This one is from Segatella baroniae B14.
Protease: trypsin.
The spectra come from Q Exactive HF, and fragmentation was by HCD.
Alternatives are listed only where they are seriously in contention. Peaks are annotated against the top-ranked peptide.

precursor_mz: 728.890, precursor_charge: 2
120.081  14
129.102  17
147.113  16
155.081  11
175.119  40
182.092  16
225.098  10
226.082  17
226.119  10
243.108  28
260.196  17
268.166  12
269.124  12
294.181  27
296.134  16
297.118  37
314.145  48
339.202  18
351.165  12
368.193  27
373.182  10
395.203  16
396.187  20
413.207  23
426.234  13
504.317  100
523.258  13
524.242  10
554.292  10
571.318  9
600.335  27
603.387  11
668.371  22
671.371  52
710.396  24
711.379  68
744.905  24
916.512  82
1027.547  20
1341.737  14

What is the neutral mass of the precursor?
Neutral mass: 1455.765 Da; formula: (m/z − 1.00728) × 2.

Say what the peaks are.
147.113 (y1); 294.181 (y2); 504.317 (y4); 603.387 (y5); 916.512 (y8); 243.108 (b2); 314.145 (b3); 129.102 (y1-H2O); 1027.547 (y9-NH3); 225.098 (b2-H2O); 226.082 (b2-NH3); 296.134 (b3-H2O); 297.118 (b3-NH3); 395.203 (b4-H2O); 396.187 (b4-NH3); 523.258 (b5-H2O); 524.242 (b5-NH3); 226.119 (int. QP); 120.081 (imm(F))

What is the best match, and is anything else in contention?
QNAVQPSEVPIFK
Estimated confidence: very high, 99%

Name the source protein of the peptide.
N-acetylmuramoyl-L-alanine amidase (PBR_1647, D8DVN9), residues 305 to 317.

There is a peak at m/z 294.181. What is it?
For m/z 294.181, the assignment is y2: the last 2 residues (FK), charge 1+.

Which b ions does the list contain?
b2 and b3.